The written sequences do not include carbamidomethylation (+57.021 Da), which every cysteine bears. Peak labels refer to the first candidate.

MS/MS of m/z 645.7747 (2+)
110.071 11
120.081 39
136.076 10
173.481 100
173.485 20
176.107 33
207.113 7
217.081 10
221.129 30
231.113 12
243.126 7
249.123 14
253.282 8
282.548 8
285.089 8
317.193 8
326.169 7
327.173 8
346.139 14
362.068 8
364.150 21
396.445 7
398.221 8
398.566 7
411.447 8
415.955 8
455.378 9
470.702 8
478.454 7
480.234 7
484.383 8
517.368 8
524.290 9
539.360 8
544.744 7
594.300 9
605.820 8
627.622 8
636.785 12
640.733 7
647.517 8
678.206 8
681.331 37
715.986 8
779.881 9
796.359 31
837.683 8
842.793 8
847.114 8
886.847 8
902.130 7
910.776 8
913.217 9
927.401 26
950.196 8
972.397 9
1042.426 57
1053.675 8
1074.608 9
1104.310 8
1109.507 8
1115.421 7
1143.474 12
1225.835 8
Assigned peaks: 317.19 y3+ +AAR, 594.30 y5+ +YN, 681.33 y6+ +S, 796.36 y7+ +D, 927.40 y8+ +M, 1042.43 y9+ +D, 1143.47 y10+ +T, 249.12 b2+ +FT, 364.15 b3+ +D, 231.11 b2-H2O+, 346.14 b3-H2O+, 221.13 a2+, 120.08 immonium F, 136.08 immonium Y
Interpretation: FTDMDSYNAAR, probability 0.99
Monoisotopic mass: 1289.5347 Da
Mass error: +0.2 ppm
Intensity explained: 38%
Protein's organism: Chlamydomonas reinhardtii
Residues the ladder does not order: Y7-N8, A9-R11

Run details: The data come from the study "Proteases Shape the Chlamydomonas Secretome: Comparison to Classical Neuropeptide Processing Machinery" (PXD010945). Organism: Chlamydomonas reinhardtii. The sample: material: soluble secretome of mating gametes; extract: SDS-PAGE gel slice, tryptic digest. Proteins were digested with trypsin. Spectra were recorded on Orbitrap Fusion using HCD fragmentation.